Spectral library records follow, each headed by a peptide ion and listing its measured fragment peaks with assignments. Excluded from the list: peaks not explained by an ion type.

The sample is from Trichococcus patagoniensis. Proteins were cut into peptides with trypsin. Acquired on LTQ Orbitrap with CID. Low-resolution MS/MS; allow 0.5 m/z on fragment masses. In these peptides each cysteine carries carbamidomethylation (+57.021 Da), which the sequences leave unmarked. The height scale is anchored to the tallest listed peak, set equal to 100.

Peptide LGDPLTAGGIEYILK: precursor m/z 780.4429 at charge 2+
637.73, 100 (y12(2+)) / 1064.43, 92 (y10) / 963.41, 59 (y9) / 597.18, 18 (b6) / 1413.52, 17 (b14) / 536.27, 15 (y4) / 964.44, 13 (y9+i) / 496.11, 13 (b5) / 835.43, 11 (y7) / 725.13, 11 (b8)
Probability: 99%